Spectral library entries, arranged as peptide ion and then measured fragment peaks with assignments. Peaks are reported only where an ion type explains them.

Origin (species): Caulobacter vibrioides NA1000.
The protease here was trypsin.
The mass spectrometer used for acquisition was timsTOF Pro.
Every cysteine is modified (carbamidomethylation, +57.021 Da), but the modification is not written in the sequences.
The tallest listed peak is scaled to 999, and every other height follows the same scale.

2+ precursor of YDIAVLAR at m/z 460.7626
229.131	52	y2-NH3
251.100	89	a2
265.174	26	y5^2
279.096	126	b2
284.196	30	internal-IAV
300.155	96	internal-DIA
342.215	49	y3-NH3
359.242	135	y3
441.287	29	y4-NH3
451.758	21	p-H2O^2
458.306	506	y4
529.345	999	y5
642.430	833	y6
757.455	607	y7
Chance of being right: 99%

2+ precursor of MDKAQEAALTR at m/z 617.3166
329.145	34	internal-AQE
375.171	41	b3
389.248	28	y3
428.196	50	b4-H2O
446.210	47	b4
494.289	110	y9^2
543.280	49	y10-NH3^2
551.795	83	y10^2
574.260	28	b5
608.309	81	p-H2O^2
642.358	29	y6-H2O
660.370	155	y6
675.312	27	a6
703.315	41	b6
788.423	298	y7
859.461	213	y8
1233.627	999	p
Chance of being right: 99%